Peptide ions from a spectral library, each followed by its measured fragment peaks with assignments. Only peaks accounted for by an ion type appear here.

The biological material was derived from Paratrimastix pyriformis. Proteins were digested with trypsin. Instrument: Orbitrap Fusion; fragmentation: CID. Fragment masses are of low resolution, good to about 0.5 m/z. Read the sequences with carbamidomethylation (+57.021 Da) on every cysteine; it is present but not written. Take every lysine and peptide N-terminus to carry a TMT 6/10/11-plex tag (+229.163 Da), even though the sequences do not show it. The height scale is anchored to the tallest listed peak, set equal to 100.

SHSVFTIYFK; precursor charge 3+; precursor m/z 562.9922
376.28 28 y1
377.33 3 y1 13C
394.32 8 b5(2+)
435.92 50 b6-H2O(2+)
444.64 28 b6(2+)
492.27 100 b7-H2O(2+)
501.33 45 b7(2+)
523.34 56 y2
556.97 17 prec-H2O(3+)
573.81 9 y7(2+) or b8-H2O(2+)
582.85 53 b8(2+)
640.41 7 b4
641.31 4 b4 13C
656.34 27 b9(2+)
How sure: 99%

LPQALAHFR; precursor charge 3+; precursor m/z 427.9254
175.11 7 y1
230.24 18 y3(2+)
265.83 20 y4(2+)
284.84 30 b3(2+)
320.33 39 b4(2+)
322.33 47 y5(2+)
343.31 18 b1
357.78 16 y6(2+)
376.79 16 b5(2+)
459.25 57 y3
460.38 6 y3 13C
470.27 2 y8(2+)
480.75 10 b7(2+)
530.25 100 y4
531.36 12 y4 13C
568.29 38 b3
569.41 5 b3 13C
639.35 77 b4
640.34 13 b4 13C
643.32 31 y5
644.43 4 y5 13C
714.35 19 y6
715.45 4 y6 13C
823.50 7 b6
How sure: 99%

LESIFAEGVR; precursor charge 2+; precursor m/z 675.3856
314.14 13 y3-NH3
315.24 24 a1
331.24 83 y3
343.28 37 b1
443.16 8 y4-NH3
444.27 16 a2
472.31 58 b2
531.25 21 y5
532.37 10 y5 13C
559.30 41 b3
644.42 24 a4
654.39 40 b4-H2O
666.84 100 prec-H2O(2+)
791.48 16 y7
819.46 32 b5
878.47 41 y8
1007.50 28 y9
1019.61 55 b7
1076.65 14 b8
1175.73 11 b9
How sure: 99%